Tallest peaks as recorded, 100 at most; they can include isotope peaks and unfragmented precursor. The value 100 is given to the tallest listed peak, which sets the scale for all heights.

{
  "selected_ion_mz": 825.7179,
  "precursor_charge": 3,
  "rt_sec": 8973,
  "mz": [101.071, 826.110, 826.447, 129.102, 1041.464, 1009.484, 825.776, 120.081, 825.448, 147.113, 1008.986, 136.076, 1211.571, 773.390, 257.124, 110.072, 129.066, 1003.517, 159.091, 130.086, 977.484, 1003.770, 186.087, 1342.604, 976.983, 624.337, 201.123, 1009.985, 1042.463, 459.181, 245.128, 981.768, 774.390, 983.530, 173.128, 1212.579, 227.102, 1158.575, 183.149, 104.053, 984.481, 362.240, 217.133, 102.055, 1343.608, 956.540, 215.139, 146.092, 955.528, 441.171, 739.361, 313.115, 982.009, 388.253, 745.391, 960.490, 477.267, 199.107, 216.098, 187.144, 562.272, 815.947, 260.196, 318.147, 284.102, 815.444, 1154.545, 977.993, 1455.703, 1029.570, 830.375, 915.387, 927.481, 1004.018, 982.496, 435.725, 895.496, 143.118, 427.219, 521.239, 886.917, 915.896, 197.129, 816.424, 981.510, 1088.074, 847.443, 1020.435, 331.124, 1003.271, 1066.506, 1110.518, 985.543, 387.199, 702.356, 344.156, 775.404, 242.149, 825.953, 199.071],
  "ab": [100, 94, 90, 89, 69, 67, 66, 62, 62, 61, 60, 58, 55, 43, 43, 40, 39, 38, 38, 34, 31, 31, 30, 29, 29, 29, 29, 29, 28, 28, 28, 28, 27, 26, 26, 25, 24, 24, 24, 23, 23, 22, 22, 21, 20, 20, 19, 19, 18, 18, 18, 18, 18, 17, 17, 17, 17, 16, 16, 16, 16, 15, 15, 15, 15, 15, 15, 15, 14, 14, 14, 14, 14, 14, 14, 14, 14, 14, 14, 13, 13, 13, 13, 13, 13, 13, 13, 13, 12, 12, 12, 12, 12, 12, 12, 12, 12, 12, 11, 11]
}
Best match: AGQSDPFLGM(+15.99)IMGLGGGMDFDSKK, firm, 99%
Calculated mass: 2474.1280 Da; Explained intensity: 45%; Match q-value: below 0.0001; Order not shown by the fragments: A1-G2, P6-F7, G9-M10, G15-M18, S22-K23
Interpreted peaks:
mz,ion
101.07,a2
129.10,y1-H2O
1041.46,y10
1009.48,y19^2+i
120.08,imm F
147.11,y1
1008.99,y19^2
1211.57,y12
257.12,b3
129.07,b2
130.09,y1-NH3
977.48,y19-CH4SO^2+i
1342.60,y13
976.98,y19-CH4SO^2
624.34,y5
1009.99,y19^2+2i
1042.46,y10+i
459.18,b5
1212.58,y12+i
104.05,imm M
362.24,y3
1343.61,y13+i
441.17,b5-H2O
739.36,y6
313.12,int QSD-H2O
477.27,y4
562.27,int PFLGM(+15.99)
318.15,int LGM(+15.99)
1154.55,y11
977.99,y19-CH4SO^2+2i
1455.70,y14
830.38,y16^2
521.24,y10^2
886.92,y17^2
1020.44,b10
331.12,int QSD
1066.51,y20^2
344.16,b4

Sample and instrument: Sample: Homo sapiens. Recorded for this sample: material: brain; extract: sarkosyl-insoluble fraction; clinical group: Parkinson's disease; method: label-free LC-MS/MS, Q Exactive Plus. Proteins were cut into peptides with trypsin. Note that fragmentation was by HCD.